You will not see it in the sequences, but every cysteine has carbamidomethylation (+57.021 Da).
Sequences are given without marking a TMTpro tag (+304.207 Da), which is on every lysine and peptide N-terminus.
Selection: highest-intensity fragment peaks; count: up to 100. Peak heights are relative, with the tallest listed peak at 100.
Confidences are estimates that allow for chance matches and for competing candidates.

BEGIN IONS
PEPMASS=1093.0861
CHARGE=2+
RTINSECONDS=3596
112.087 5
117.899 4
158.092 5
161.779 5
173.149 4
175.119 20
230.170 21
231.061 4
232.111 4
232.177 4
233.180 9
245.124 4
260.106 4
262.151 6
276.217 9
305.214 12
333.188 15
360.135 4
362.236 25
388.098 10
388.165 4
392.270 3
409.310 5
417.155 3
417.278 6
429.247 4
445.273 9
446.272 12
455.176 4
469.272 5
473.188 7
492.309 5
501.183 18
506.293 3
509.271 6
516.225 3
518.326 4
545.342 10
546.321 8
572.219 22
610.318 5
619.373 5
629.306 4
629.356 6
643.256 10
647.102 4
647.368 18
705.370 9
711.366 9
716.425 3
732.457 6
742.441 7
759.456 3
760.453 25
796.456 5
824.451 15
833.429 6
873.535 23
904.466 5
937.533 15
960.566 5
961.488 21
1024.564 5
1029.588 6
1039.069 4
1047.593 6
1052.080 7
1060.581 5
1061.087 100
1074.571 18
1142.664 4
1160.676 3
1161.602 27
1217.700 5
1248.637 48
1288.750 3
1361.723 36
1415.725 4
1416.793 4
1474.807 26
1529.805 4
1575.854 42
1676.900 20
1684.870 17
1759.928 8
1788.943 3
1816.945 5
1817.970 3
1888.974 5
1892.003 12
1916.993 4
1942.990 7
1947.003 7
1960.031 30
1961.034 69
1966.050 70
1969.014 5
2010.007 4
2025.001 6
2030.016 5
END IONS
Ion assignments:
112.087  immonium R-NH3
158.092  y1-NH3
175.119  y1
245.124  y2-NH3
262.151  y2
305.214  intact tag
333.188  y3
360.135  internal-AQC
362.236  b1
388.165  internal-QCV
417.155  internal-GAQC
429.247  y4-NH3
445.273  b2-CH4SO
446.272  y4
509.271  b2
545.342  y5
546.321  b3-CH4SO
610.318  b3
647.368  b4-CH4SO
705.370  y6
711.366  b4
760.453  b5-CH4SO
796.456  a5
824.451  b5
833.429  y7
873.535  b6-CH4SO
904.466  y8
937.533  b6
960.566  b7-CH4SO
961.488  y9
1024.564  b7
1061.087  precursor-CH4SO^2
1074.571  y10
1160.676  b9-CH4SO
1161.602  y11
1217.700  b10-CH4SO
1248.637  y12
1288.750  b11-CH4SO
1361.723  y13
1416.793  b12-CH4SO
1474.807  y14
1575.854  y15
1676.900  y16
1759.928  y17-CH4SO
Hits:
1) GM[+15.9949]TTLLSSLGAQCVIASR: 99%
Chemical formula: C85[13C]7H162N24[15N]2O30S2 | Calculated mass: 2184.1567 Da | Error: +0.4 ppm | Share of listed intensity explained: 57% | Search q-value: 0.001 | Protein: 2,4-dienoyl-CoA reductase [(3E)-enoyl-CoA-producing], mitochondrial (DECR1, Q16698) | Protein positions: 74-91 | Order not fixed by the main ion series: none

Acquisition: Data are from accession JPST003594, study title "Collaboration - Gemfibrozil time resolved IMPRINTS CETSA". In terms of species, the sample is from Homo sapiens. Digestion was done with trypsin. Setup: Q Exactive, HCD.